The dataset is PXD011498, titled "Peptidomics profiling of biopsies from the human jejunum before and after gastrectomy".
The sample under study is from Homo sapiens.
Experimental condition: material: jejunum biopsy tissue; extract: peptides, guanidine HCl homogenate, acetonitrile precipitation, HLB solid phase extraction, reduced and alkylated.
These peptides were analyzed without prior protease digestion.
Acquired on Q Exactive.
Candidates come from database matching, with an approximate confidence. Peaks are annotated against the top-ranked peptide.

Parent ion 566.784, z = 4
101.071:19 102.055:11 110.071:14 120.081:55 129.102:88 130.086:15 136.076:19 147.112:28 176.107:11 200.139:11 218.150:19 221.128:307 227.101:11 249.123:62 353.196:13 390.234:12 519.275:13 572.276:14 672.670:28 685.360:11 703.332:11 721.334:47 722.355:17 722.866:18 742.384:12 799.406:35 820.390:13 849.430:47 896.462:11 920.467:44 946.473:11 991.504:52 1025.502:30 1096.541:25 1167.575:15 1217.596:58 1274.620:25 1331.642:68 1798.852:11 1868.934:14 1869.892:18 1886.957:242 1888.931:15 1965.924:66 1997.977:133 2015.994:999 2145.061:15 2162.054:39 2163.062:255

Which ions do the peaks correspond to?
mz,ion
147.112,y1
218.150,y2
390.234,y4
519.275,y5
721.334,y7
849.430,y8
920.467,y9
991.504,y10
1217.596,y12
1274.620,y13
1331.642,y14
722.866,y15^2+
1886.957,y19
2015.994,y20
672.670,y20^3+
2163.062,y21
249.123,b2
820.390,b7
129.102,y1-H2O
130.086,y1-NH3
200.139,y2-H2O
1868.934,y19-H2O
1997.977,y20-H2O
2145.061,y21-H2O
221.128,a2
227.101,internal-PE
101.071,imm Q
102.055,imm E
120.081,imm F

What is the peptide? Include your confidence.
TFESRAQLGGPEAAKSDETAAK - confident, 99%

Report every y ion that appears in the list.
y1, y2, y4, y5, y7, y8, y9, y10, y12, y13, y14, y15, y19, y20 and y21.